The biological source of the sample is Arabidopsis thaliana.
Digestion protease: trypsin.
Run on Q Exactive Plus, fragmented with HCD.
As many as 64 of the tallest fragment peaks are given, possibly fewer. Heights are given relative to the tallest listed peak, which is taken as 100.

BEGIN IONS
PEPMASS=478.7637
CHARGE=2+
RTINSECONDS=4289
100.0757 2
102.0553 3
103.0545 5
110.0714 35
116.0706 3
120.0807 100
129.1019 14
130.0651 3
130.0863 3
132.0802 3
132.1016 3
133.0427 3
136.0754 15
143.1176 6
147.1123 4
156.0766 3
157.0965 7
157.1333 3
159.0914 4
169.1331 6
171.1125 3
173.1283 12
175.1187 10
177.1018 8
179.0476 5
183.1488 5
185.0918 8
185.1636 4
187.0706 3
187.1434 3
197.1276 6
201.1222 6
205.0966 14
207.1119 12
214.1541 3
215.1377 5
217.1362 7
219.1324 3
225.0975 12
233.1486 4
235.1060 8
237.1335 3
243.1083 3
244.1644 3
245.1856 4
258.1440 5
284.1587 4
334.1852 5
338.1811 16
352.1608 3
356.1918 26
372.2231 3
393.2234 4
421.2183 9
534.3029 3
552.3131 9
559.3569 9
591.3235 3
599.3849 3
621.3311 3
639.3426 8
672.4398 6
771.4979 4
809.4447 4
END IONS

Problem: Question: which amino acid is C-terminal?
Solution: Leucine or isoleucine, i.e. L/I.

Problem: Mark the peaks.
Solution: 132.1016 [y1]; 219.1324 [y2]; 356.1918 [y3]; 552.3131 [y5]; 639.3426 [y6]; 809.4447 [y8]; 205.0966 [b2]; 201.1222 [y2-H2O]; 338.1811 [y3-H2O]; 534.3029 [y5-H2O]; 621.3311 [y6-H2O]; 177.1018 [a2]; 143.1176 [int. GI-CO]; 157.0965 [int. SP-CO]; 169.1331 [int. PV-CO]; 171.1125 [int. GI]; 185.0918 [int. SP]; 197.1276 [int. PV]; 225.0975 [int. HS]; 237.1335 [int. VH]; 258.1440 [int. GIS]; 284.1587 [int. SPV]; 334.1852 [int. PVH]; 421.2183 [int. SPVH]; 110.0714 [imm H]; 120.0807 [imm F]

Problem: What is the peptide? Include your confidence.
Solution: FGISPVHSI - 99%

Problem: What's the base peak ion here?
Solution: m/z 120.0807 corresponds to imm F, i.e. the immonium ion of phenylalanine.

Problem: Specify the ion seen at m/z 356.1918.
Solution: m/z 356.1918 represents y3, namely the last 3 residues (HSI), charge 1+.

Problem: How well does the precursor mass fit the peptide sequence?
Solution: Since the calculated m/z is 478.7636, the error works out to +0.1 ppm.

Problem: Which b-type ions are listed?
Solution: b2.